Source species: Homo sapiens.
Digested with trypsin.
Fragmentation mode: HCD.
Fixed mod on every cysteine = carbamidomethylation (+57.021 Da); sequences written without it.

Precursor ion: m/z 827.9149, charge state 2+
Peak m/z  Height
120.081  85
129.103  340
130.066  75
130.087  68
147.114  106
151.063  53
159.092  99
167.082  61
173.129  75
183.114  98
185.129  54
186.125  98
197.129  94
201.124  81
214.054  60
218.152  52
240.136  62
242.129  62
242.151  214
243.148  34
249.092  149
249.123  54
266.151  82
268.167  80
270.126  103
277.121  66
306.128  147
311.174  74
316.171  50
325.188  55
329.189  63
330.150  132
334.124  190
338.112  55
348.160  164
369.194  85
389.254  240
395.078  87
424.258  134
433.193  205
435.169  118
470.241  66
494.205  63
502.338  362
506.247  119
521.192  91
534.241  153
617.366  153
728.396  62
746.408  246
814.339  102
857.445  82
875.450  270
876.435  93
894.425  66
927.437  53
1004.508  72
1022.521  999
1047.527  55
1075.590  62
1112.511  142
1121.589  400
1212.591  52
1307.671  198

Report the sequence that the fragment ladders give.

The precursor at m/z 827.9149 with charge 2+ has a neutral mass of 1653.815 Da.

y series, C-terminal end first, starting from the mass of water plus a proton (19.018):
y1 147.114: +128.096 = K
y ion 389.254: +242.140 = a gap that may be E + L/I, or K + N (this step gives no order)
y ion 502.338: +113.084 = L/I
y ion 617.366: +115.028 = D
y ion 746.408: +129.042 = E
y ion 875.450: +129.042 = E
y ion 1022.521: +147.071 = F
y ion 1121.589: +99.068 = V
y ion 1307.671: +186.082 = W
Step from the last y ion to MH+: 347.15 = a gap of unknown composition

The b ladder begins at 1.007 (a proton) and is read from the N-terminus:
b2 201.124: +200.117 = a gap that may be L/I + S, or T + V (this step gives no order)
b3 348.160: +147.036 = M(+15.99)
b4 534.241: +186.081 = W

Sequence with mass gaps: {200.117}M[Oxidation]WVFEEDL{242.140}K. L = Leu or Ile.

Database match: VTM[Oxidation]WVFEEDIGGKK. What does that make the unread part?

VT accounts for the 200.117 gap (calc. 200.116).
GGK accounts for the 242.140 gap (calc. 242.138).
Its calculated mass is 1653.807 Da, and the precursor gives 1653.815.

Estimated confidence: confident, 99%
Labelled peaks: y1 (147.114), y4 (389.254), y5 (502.338), y6 (617.366), y7 (746.408), y8 (875.450), y9 (1022.521), y10 (1121.589), y11 (1307.671), b2 (201.124), b3 (348.160), b4 (534.241), y1-H2O (129.103), y1-NH3 (130.087), y7-H2O (728.396), y8-H2O (857.445), y9-H2O (1004.508), b2-H2O (183.114), b3-H2O (330.150), b4-CH4SO (470.241), a2 (173.129), a4 (506.247), internal-GK (186.125), internal-GGK (243.148), internal-TM[Oxidation] (249.092), internal-FE-CO (249.123), internal-FE (277.121), internal-M[Oxidation]W-CO (306.128), internal-M[Oxidation]W (334.124), internal-M[Oxidation]WV (433.193), internal-TM[Oxidation]W (435.169), internal-FEED (521.192), F immonium (120.081), W immonium (159.092)